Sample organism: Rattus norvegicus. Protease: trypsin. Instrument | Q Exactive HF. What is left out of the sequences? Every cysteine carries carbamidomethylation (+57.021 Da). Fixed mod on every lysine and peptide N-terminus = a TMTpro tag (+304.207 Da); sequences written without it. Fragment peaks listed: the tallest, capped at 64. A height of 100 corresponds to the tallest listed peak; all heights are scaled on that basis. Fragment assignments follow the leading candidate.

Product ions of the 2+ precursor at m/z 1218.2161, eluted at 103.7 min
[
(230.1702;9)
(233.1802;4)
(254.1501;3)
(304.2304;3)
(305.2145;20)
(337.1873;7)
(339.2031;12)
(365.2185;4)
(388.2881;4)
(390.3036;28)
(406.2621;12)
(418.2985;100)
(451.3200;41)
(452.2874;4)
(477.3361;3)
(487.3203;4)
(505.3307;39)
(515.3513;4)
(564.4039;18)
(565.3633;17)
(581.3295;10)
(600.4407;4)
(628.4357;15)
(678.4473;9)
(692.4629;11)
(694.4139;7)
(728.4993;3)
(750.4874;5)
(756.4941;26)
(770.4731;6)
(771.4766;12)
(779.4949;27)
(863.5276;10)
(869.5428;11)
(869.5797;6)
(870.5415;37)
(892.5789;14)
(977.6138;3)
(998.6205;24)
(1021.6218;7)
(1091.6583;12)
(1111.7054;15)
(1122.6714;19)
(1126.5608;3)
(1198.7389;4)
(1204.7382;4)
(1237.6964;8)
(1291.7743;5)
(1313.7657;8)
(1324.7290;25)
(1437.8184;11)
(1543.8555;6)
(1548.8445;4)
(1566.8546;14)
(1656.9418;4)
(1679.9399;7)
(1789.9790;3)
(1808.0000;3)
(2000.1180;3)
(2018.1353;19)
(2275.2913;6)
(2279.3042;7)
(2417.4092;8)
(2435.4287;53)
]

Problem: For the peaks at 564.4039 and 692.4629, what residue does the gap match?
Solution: The gap is 128.0590, which matches glutamine (Q), residue mass 128.0586.

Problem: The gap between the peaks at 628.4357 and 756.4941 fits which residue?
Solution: The distance between the peaks is 128.0584, which fits the residue mass of glutamine (Q), 128.0586.

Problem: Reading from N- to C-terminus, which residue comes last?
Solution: Lysine, symbol K.

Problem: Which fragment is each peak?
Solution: b1 = 418.30; prec = 2435.43; y1 = 451.32; a1 = 390.30; y4 = 779.49; b4 = 756.49; y9 = 1324.73; b6 = 998.62; whole tag = 305.21; y15 = 2018.14; y7 = 1122.67; y2 = 564.40; b3 = 628.44; b7 = 1111.71; y5 = 892.58; y11 = 1566.85; internal PLQ = 339.20; y3 = 692.46; y10 = 1437.82; internal PLQIE = 581.33; b9 = 1313.77; y8 = 1237.70; y12 = 1679.94; y6 = 1021.62; internal PLQIEI = 694.41; b11 = 1543.86; b5 = 869.58; internal PLQI = 452.29; b8 = 1198.74; a3 = 600.44; b12 = 1656.94; y11-H2O = 1548.84; b2 = 515.35; a4 = 728.50; y15-H2O = 2000.12; y13-H2O = 1789.98; y13 = 1808.00

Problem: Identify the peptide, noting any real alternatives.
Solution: LPLQIEISDTELSQIK, confident, 99%
Probable co-eluting peptide: TVPPAVPGVTFLSGGQSEEEASINLNAINK [z=3] - b2 = 505.33; y2 = 565.36; y3 = 678.45; b5 = 770.47; y5 = 863.53; b6 = 869.54